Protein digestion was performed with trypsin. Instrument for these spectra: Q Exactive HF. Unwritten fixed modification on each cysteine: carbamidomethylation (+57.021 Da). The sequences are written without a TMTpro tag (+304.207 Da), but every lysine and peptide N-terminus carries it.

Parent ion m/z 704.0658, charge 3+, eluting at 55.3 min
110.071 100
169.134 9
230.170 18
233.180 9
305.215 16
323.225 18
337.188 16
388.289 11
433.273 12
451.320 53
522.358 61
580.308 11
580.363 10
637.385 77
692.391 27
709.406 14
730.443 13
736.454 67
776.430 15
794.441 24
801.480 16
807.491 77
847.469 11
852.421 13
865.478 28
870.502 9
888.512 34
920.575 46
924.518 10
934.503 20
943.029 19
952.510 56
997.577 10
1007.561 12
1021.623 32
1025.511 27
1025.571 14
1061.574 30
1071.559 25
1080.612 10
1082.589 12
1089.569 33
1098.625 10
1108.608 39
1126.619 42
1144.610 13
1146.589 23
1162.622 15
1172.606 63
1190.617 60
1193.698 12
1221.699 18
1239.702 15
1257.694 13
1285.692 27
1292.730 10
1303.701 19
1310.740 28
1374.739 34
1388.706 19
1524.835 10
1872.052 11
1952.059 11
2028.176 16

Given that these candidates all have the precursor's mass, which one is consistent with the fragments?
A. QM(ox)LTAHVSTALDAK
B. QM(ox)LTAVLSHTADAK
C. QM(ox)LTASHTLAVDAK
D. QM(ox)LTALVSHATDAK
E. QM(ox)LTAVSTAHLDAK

The answer is C.

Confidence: very high
Marked peaks: 110.07 [imm. H], 807.49 [y5], 637.39 [y3], 736.45 [y4], 1172.61 [b8-H2O], 522.36 [y2], 1190.62 [b8], 952.51 [b6], 451.32 [y1], 920.58 [y6], 1126.62 [b8-CH4SO], 888.51 [b6-CH4SO], 1374.74 [b10], 1089.57 [b7], 1021.62 [y7], 1061.57 [a7], 1310.74 [b10-CH4SO], 865.48 [b5], 1285.69 [b9-H2O], 1071.56 [b7-H2O], 794.44 [b4], 934.50 [b6-H2O], 1303.70 [b9], 305.22 [whole tag], 801.48 [b5-CH4SO], 776.43 [b4-H2O], 1162.62 [a8], 1239.70 [b9-CH4SO], 1025.57 [b7-CH4SO], 709.41 [y11²⁺], 730.44 [b4-CH4SO], 433.27 [b1], 847.47 [b5-H2O], 580.31 [b2], 1524.84 [b12-CH4SO], 924.52 [a6]